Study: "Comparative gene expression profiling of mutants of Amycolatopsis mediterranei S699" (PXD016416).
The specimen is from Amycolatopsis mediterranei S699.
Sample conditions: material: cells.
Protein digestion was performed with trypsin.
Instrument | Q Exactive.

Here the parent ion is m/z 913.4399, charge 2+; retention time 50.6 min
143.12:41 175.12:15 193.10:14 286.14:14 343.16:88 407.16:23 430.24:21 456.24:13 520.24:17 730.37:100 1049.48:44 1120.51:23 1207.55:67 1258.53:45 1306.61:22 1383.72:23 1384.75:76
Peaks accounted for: y1 +R at 175.12 | y6 at 730.37 | y9 +GFD at 1049.48 | y10 +A at 1120.51 | y11 +S at 1207.55 | y12 +V at 1306.61 | b4 at 407.16 | b5 +L at 520.24 | a2 at 193.10
Possible sequences: {"GYADLVSAGFDPETIDR": "90%"}
Modified residues: none | Formula: C80H120N20O29 | Calculated mass: 1824.8530 Da | Precursor mass error: +6.7 ppm | Matched intensity: 50% | Bond coverage: 7 of 16 | Protein: Glutamine-dependent NAD(+) synthetase (nadE, A0A9R0NS99) | Protein positions: 514-530 | Measured neutral mass: 1824.865 Da